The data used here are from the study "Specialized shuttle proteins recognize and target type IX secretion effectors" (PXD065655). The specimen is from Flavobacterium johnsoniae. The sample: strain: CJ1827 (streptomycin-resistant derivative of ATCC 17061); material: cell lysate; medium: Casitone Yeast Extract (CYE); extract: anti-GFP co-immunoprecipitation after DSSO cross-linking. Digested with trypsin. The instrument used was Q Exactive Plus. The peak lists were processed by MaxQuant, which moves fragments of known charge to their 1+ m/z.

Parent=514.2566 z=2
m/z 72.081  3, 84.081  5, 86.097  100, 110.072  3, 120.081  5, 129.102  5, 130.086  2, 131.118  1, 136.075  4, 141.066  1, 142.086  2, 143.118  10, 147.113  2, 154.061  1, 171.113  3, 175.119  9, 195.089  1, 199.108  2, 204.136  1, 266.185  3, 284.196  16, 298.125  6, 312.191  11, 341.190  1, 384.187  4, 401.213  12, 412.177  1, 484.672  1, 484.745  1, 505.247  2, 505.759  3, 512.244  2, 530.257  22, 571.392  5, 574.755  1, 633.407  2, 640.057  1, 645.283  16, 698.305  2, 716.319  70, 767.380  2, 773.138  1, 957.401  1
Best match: [Formyl]-IGIADEPER, probable
PTMs: formylation on the N-terminus
Formula: C43H70N12O17
Explained intensity: 79%
Source protein: Hypothetical lipoprotein (Fjoh_0248, A5FND4)
Position in protein: 89-97
Taxon: Flavobacterium johnsoniae
Measured neutral mass: 1026.499 Da
Order not fixed by the main ion series: P7-E8
Identified fragments: 175.119 y1 +R, 401.213 y3 +PE, 530.257 y4 +E, 645.283 y5 +D, 716.319 y6 +A, 142.086 b1 +[Formyl]-I, 199.108 b2 +G, 312.191 b3 +I, 384.187 y3-NH3, 512.244 y4-H2O, 698.305 y6-H2O, 171.113 a2, 284.196 a3, 505.247 precursor-H2O++, 86.097 L/I immonium